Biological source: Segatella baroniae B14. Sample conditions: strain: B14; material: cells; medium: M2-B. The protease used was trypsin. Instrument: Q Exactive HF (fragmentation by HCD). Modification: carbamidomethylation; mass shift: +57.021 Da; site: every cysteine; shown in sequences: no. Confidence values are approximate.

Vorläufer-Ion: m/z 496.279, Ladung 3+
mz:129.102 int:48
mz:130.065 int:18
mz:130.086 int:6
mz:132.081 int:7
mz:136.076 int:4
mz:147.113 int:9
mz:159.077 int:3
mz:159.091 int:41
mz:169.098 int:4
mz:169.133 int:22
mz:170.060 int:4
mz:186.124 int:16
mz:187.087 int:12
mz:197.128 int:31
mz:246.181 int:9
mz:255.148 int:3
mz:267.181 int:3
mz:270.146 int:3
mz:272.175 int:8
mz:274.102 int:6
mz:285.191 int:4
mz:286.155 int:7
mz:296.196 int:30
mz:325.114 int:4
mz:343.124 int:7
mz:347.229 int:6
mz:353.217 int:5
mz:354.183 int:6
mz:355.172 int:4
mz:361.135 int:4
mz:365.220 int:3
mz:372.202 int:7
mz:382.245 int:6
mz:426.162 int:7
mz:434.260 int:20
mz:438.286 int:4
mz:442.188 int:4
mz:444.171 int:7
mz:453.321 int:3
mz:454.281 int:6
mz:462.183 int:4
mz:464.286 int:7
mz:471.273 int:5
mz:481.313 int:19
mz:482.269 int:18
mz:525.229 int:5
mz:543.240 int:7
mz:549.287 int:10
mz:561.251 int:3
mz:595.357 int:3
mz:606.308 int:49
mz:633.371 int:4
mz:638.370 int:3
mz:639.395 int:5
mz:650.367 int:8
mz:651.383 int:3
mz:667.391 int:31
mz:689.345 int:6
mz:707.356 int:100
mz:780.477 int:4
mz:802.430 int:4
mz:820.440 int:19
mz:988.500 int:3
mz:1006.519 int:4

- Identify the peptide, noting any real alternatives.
  #1 GKPVVWITGDSTVK, very high

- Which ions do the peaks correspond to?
  147.113 y1, 246.181 y2, 347.229 y3, 434.260 y4, 549.287 y5, 606.308 y6, 707.356 y7, 354.183 y7^2, 820.440 y8, 1006.519 y9, 186.124 b2, 382.245 b4, 481.313 b5, 667.391 b6, 780.477 b7, 129.102 y1-H2O, 130.086 y1-NH3, 689.345 y7-H2O, 802.430 y8-H2O, 988.500 y9-H2O, 169.098 b2-NH3, 365.220 b4-NH3, 464.286 b5-NH3, 650.367 b6-NH3, 453.321 a5, 639.395 a6, 159.077 int TG, 169.133 int PV-CO, 197.128 int PV, 274.102 int TGD, 286.155 int VW, 296.196 int PVV, 361.135 int TGDS, 595.357 int PVVWI, 159.091 Imm-W